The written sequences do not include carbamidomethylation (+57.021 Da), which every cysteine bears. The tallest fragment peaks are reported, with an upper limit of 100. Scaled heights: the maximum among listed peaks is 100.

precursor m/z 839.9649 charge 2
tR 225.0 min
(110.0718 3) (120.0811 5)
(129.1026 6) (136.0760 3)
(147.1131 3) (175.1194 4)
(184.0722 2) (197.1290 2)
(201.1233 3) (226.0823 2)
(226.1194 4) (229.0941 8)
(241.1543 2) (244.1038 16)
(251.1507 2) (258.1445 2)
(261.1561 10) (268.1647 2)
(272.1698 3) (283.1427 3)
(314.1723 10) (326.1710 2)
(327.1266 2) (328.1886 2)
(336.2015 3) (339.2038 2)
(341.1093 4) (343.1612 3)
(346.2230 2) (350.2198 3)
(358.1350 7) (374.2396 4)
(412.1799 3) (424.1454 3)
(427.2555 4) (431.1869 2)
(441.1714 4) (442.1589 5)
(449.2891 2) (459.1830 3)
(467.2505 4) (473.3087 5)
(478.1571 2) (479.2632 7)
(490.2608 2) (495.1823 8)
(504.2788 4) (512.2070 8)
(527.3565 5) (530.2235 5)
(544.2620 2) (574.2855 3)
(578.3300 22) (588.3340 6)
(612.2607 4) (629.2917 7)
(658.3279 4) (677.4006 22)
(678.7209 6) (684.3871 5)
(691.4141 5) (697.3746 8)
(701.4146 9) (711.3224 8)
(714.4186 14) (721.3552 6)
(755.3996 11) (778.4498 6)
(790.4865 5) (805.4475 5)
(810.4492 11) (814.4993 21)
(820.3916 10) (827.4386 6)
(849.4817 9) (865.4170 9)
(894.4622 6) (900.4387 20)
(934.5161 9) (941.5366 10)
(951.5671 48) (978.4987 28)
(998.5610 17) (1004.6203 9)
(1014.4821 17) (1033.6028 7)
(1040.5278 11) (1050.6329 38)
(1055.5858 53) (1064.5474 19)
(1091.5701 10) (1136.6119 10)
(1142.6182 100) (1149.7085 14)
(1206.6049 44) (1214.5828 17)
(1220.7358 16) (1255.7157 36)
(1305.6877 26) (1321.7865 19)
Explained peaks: [(147.1131, "y1 +K"), (261.1561, "y2 +N"), (374.2396, "y3 +L"), (473.3087, "y4 +V"), (588.3340, "y5 +D"), (701.4146, "y6 +L"), (814.4993, "y7 +L"), (951.5671, "y8 +H"), (1050.6329, "y9 +V"), (1149.7085, "y10 +V"), (1220.7358, "y11 +A"), (1321.7865, "y12 +T"), (229.0941, "b2 +NN"), (358.1350, "b3 +E"), (459.1830, "b4 +T"), (530.2235, "b5 +A"), (629.2917, "b6 +V"), (865.4170, "b8 +VH"), (978.4987, "b9 +L"), (1091.5701, "b10 +L"), (1206.6049, "b11 +D"), (1305.6877, "b12 +V"), (129.1026, "y1-H2O"), (684.3871, "y6-NH3"), (1033.6028, "y9-NH3"), (341.1093, "b3-NH3"), (441.1714, "b4-H2O"), (442.1589, "b4-NH3"), (512.2070, "b5-H2O"), (612.2607, "b6-NH3"), (711.3224, "b7-NH3"), (431.1869, "a4"), (328.1886, "internal LDV"), (336.2015, "internal VVH"), (350.2198, "internal VHL"), (449.2891, "internal VVHL"), (479.2632, "internal HLLD"), (110.0718, "immonium H")]
Likeliest peptide: NNETAVVHLLDVLNK (confidence 99%)
Calculated mass: 1677.9050 Da
Mass error: +6.1 ppm
Explained intensity: 41%
Bond coverage: 13 of 14
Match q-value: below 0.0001
Precursor neutral mass: 1677.915 Da
Stretches of unproven order: none

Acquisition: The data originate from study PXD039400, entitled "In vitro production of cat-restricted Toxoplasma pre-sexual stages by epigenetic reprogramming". Species in the dataset: Homo sapiens and Toxoplasma gondii RH. Experimental condition: strain: RH AP2XII-1 mAID / AP2XI-2 mAID; material: infected human foreskin fibroblast cells; genotype: AP2XII-1 and AP2XI-2 conditional double knockdown (auxin-inducible degron); treatment: indole-3-acetic acid (AP2 depletion); time: 48 h; medium: DMEM with 10% fetal bovine serum. Proteins were subjected to digestion with trypsin. Acquired on Q Exactive HF.